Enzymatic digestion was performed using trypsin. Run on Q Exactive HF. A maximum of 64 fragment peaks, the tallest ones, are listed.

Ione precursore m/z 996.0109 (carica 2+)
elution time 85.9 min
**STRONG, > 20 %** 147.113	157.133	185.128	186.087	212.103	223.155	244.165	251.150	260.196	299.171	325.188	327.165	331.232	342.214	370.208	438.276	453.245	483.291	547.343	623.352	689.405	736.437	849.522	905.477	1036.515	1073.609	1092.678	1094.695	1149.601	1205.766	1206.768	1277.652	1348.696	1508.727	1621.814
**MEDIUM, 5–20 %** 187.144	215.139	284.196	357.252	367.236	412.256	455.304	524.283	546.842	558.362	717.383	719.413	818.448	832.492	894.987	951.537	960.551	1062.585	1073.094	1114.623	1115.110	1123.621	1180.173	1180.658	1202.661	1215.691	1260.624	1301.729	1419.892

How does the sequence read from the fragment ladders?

With a charge of 2+, the precursor at m/z 996.0109 amounts to 1990.007 Da as a neutral molecule.

y series from the C-terminal end, starting value H2O + H+ (19.018):
y1 147.113: +128.095 = K
y2 260.196: +113.083 = L/I
y3 331.232: +71.036 = A
y5 558.362: +227.130 = possibly A + R, or L/I + N, or Q + V
y6 689.405: +131.043 = M
y7 818.448: +129.043 = E
y8 905.477: +87.029 = S
y9 1036.515: +131.038 = M
y10 1149.601: +113.086 = L/I
y11 1277.652: +128.051 = Q
y12 1348.696: +71.044 = A
y13 1508.727: +160.031 = C(+57.02)
y14 1621.814: +113.087 = L/I
Mass difference, last y ion to MH+: 369.20 = an unresolved gap

The b series goes from the N-terminus, and its starting value is a proton (1.007):
b2 185.128: +184.121 = possibly A + L/I
b3 299.171: +114.043 = N
b4 370.208: +71.037 = A
b5 483.291: +113.083 = L/I

Result: <184.121>NALC[Carbamidomethyl]AQLMSEM<227.130>ALK, incomplete where a mass is shown. Any L could be I.

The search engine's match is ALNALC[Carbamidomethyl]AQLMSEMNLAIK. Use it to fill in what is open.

AL accounts for the 184.121 gap (calc. 184.121).
NL accounts for the 227.130 gap (calc. 227.127).
Its calculated mass is 1990.005 Da, and the precursor gives 1990.007.

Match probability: 0.99
Peak assignments: 147.113: y1; 157.133: a2; 185.128: b2; 186.087: int. NA; 260.196: y2; 299.171: b3; 331.232: y3; 342.214: a4; 370.208: b4; 412.256: int. LNAL; 483.291: b5; 558.362: y5; 689.405: y6; 818.448: y7; 905.477: y8; 1036.515: y9; 1149.601: y10; 1260.624: y11-NH3; 1277.652: y11; 1348.696: y12; 1508.727: y13; 1621.814: y14